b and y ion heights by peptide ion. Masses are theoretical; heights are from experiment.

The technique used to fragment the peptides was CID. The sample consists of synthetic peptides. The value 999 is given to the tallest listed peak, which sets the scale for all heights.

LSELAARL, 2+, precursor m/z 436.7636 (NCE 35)
- 132.1019 | 60 y1
- 201.1234 | 390 b2
- 215.6423 | 30 y4^2+
- 288.2030 | 200 y2
- 330.1660 | 340 b3
- 336.7056 | 100 y6^2+
- 359.2401 | 669 y3
- 371.2163 | 609 b7^2+
- 380.2216 | 170 y7^2+
- 430.2773 | 999 y4
- 443.2500 | 110 b4
- 514.2871 | 250 b5
- 543.3613 | 619 y5
- 585.3243 | 70 b6
- 672.4039 | 879 y6
- 741.4254 | 310 b7
- 759.4359 | 240 y7

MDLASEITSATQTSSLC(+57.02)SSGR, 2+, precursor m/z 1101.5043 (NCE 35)
- 406.2045 | 62 y4
- 431.1959 | 47 b4
- 541.7484 | 16 y10^2+
- 566.2351 | 281 y5
- 627.7908 | 47 y12^2+
- 647.2705 | 109 b6
- 671.3068 | 31 y13^2+
- 679.3192 | 187 y6
- 721.8306 | 47 y14^2+
- 760.3546 | 156 b7
- 766.3512 | 328 y7
- 778.3727 | 16 y15^2+
- 842.8940 | 187 y16^2+
- 853.3832 | 500 y8
- 861.4022 | 250 b8
- 886.4100 | 47 y17^2+
- 921.9285 | 297 y18^2+
- 948.4343 | 125 b9
- 954.4309 | 999 y9
- 978.4706 | 125 y19^2+
- 1019.4714 | 234 b10
- 1035.9840 | 125 y20^2+
- 1082.4895 | 562 y10
- 1120.5190 | 125 b11
- 1183.5372 | 796 y11
- 1248.5776 | 453 b12
- 1254.5743 | 453 y12
- 1341.6063 | 562 y13
- 1349.6254 | 219 b13
- 1436.6573 | 94 b14
- 1442.6541 | 640 y14
- 1523.6893 | 140 b15
- 1555.7380 | 172 y15
- 1636.7734 | 94 b16
- 1684.7806 | 62 y16
- 1771.8126 | 94 y17
- 1796.8041 | 78 b17

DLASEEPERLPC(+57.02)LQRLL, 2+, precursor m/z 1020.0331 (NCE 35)
- 506.8022 | 10 y8^2+
- 584.8528 | 110 y9^2+
- 642.4297 | 10 y5
- 645.2726 | 20 b6
- 697.9005 | 350 y11^2+
- 699.3219 | 30 b12^2+
- 742.3254 | 10 b7
- 762.4218 | 180 y12^2+
- 802.4604 | 20 y6
- 819.8932 | 10 b14^2+
- 826.9431 | 20 y13^2+
- 870.4591 | 70 y14^2+
- 871.3680 | 40 b8
- 897.9438 | 180 b15^2+
- 899.5131 | 200 y7
- 905.9777 | 130 y15^2+
- 954.4858 | 100 b16^2+
- 962.5197 | 999 y16^2+
- 1012.5972 | 50 y8
- 1027.4691 | 30 b9
- 1140.5531 | 60 b10
- 1168.6984 | 30 y9
- 1397.6366 | 10 b12
- 1510.7206 | 20 b13

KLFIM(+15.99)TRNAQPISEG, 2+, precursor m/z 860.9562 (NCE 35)
- 292.1139 | 40 y3
- 389.2547 | 10 b3
- 405.1980 | 10 y4
- 502.3388 | 559 b4
- 510.7866 | 10 b8^2+
- 546.3051 | 20 b9^2+
- 610.2904 | 130 y11^2+
- 630.3093 | 40 y6
- 649.3742 | 10 b5
- 658.8608 | 150 b11^2+
- 666.8325 | 20 y12^2+
- 701.3464 | 170 y7
- 715.4028 | 619 b12^2+
- 750.4219 | 110 b6
- 758.9189 | 180 b13^2+
- 796.9087 | 80 y14^2+
- 815.3893 | 50 y8
- 823.4402 | 280 b14^2+
- 906.5229 | 30 b7
- 971.4905 | 50 y9
- 1020.5659 | 30 b8
- 1072.5382 | 60 y10
- 1091.6030 | 230 b9
- 1219.5736 | 999 y11
- 1332.6576 | 40 y12
- 1429.7985 | 10 b12
- 1479.7261 | 60 y13
- 1592.8101 | 30 y14

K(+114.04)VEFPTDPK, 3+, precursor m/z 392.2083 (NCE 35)
- 147.1128 | 20 y1
- 171.6104 | 20 b2^2+
- 236.1317 | 30 b3^2+
- 244.1656 | 999 y2
- 279.1501 | 150 y5^2+
- 309.6659 | 90 b4^2+
- 342.2136 | 80 b2
- 352.6843 | 70 y6^2+
- 358.1923 | 40 b5^2+
- 359.1925 | 20 y3
- 408.7162 | 40 b6^2+
- 417.2056 | 20 y7^2+
- 460.2402 | 60 y4
- 466.2296 | 410 b7^2+
- 471.2562 | 200 b3
- 557.2930 | 180 y5
- 618.3246 | 180 b4
- 704.3614 | 20 y6

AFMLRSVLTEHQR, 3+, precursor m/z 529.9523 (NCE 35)
- 175.1190 | 20 y1
- 219.1128 | 80 b2
- 220.6219 | 60 y3^2+
- 285.1432 | 10 y4^2+
- 303.1775 | 70 y2
- 335.6670 | 90 y5^2+
- 350.1533 | 20 b3
- 353.6889 | 10 b6^2+
- 392.2090 | 80 y6^2+
- 403.2231 | 20 b7^2+
- 440.2365 | 210 y3
- 441.7432 | 40 y7^2+
- 459.7651 | 30 b8^2+
- 463.2374 | 10 b4
- 485.2592 | 20 y8^2+
- 510.2890 | 40 b9^2+
- 563.3098 | 50 y9^2+
- 569.2791 | 150 y4
- 619.8518 | 170 y10^2+
- 643.3397 | 50 b11^2+
- 670.3267 | 290 y5
- 685.3721 | 999 y11^2+
- 706.3705 | 30 b6
- 707.3690 | 40 b12^2+
- 758.9063 | 50 y12^2+
- 783.4108 | 110 y6
- 805.4389 | 130 b7
- 918.5229 | 70 b8
- 1019.5707 | 10 b9
- 1148.6133 | 20 b10

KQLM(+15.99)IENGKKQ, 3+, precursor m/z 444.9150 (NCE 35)
- 147.0764 | 160 y1
- 257.1608 | 30 b2
- 259.1438 | 20 b4^2+
- 275.1714 | 30 y2
- 380.2071 | 20 b6^2+
- 408.7323 | 20 y7^2+
- 465.7393 | 10 b8^2+
- 529.7868 | 370 b9^2+
- 538.7921 | 70 y9^2+
- 593.8343 | 999 b10^2+
- 602.8214 | 50 y10^2+

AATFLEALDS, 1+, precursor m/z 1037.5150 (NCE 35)
- 504.2816 | 40 b5
- 534.2406 | 20 y5
- 633.3243 | 140 b6
- 647.3246 | 30 y6
- 704.3614 | 420 b7
- 794.3931 | 20 y7
- 817.4454 | 899 b8
- 895.4407 | 30 y8
- 932.4724 | 999 b9

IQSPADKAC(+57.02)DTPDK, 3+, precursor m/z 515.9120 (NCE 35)
- 242.1499 | 150 b2
- 329.1819 | 40 b3
- 460.2402 | 50 y4
- 543.7479 | 10 b10^2+
- 560.7506 | 10 y10^2+
- 609.2770 | 270 y11^2+
- 652.7930 | 999 y12^2+
- 716.8223 | 40 y13^2+